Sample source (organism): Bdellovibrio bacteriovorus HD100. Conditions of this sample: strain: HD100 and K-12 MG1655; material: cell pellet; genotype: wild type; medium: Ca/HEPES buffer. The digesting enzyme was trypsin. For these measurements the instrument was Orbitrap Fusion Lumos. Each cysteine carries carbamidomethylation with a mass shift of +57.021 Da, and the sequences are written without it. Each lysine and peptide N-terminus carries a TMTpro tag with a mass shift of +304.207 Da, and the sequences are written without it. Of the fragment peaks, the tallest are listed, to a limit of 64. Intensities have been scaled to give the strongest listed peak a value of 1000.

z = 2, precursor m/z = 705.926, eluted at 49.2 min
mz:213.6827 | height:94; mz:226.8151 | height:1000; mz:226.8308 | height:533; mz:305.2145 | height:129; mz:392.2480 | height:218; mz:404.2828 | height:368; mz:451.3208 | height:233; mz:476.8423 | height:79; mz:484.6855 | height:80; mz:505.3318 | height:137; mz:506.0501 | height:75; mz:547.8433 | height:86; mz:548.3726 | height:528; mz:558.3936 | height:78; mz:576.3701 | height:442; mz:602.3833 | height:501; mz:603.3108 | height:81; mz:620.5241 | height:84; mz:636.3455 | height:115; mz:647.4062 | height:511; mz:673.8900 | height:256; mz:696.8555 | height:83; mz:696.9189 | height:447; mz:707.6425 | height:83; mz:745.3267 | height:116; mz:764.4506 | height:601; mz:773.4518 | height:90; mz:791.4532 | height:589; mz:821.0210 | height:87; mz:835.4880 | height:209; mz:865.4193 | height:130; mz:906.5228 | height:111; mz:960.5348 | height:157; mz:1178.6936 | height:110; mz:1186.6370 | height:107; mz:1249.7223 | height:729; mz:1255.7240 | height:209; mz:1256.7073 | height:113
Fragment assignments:
mz,ion
451.3208,y1+
764.4506,y4+
835.4880,y5+
906.5228,y6+
392.2480,b1+
505.3318,b2+
576.3701,b3+
647.4062,b4+
960.5348,b7+
548.3726,a3+
696.9189,precursor-H2O++
305.2145,whole tag
ID: SLAAPTDK
Assignment confidence: 0.98
Modifications: only the fixed ones | Elemental formula: C50[13C]14H109N11[15N]4O19 | Explained intensity: 39% | Backbone bonds with an ion: 5 of 7 | Protein: HTH cro/C1-type domain-containing protein (Bd2551, Q6MK61) | Protein positions: 84-91 | Stretches of unproven order: P5-D7